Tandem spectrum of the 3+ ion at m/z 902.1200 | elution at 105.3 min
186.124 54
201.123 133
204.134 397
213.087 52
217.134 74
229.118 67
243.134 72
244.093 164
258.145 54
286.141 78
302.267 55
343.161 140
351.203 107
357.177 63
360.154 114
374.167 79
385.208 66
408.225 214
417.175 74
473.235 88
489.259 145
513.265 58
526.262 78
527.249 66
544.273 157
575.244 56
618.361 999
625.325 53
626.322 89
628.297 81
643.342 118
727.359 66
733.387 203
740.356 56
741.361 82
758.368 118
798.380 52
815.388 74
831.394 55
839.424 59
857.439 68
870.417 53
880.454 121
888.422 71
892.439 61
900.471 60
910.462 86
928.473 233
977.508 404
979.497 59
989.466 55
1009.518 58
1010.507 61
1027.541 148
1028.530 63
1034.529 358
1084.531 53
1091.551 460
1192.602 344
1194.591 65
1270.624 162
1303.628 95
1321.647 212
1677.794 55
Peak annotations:
186.12  y2-H2O
201.12  int(DI-CO)
204.13  y2
213.09  int(DP)
229.12  int(DI)
243.13  int(IE)
244.09  int(GAD)
258.15  b3
286.14  int(AVD)
343.16  int(AVDG)
351.20  y3
357.18  int(GADI)
360.15  int(PFD)
374.17  int(STNA)
385.21  int(VDGL)
408.23  y4
417.18  int(GPFD)
473.24  b5
489.26  y9++
526.26  b6-H2O
527.25  b6-NH3
544.27  b6
618.36  y6
625.33  b7-H2O
643.34  b7
733.39  y7
740.36  b8-H2O
758.37  b8
815.39  b9
880.45  y8
910.46  b10-H2O
928.47  b10
977.51  y9
1010.51  b11-NH3
1027.54  b11
1034.53  y10
1091.55  y11
1192.60  y12
1270.62  b14
1303.63  y13-H2O
1321.65  y13
Putative peptide: AVSTNAVDGLVGADIETGGPFDPLGFGK
Reliability: 0.99
Other possibilities: none
Elemental formula: C120H186N30O41
Share of listed intensity explained: 82%
Measured neutral mass: 2703.338 Da
Residues whose order the peaks leave open: A1-S3, T4-N5, G12-D14, P23-L24, G27-K28

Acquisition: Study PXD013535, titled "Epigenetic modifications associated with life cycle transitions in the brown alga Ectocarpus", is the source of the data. Sample species: Ectocarpus siliculosus. Recorded for this sample: strain: Ec32; material: histones from isolated nuclei; extract: acid-extracted histones, SDS-PAGE gel band, protease digest. Protease: trypsin. MS2 spectra: HCD, acquired on Q Exactive HF-X.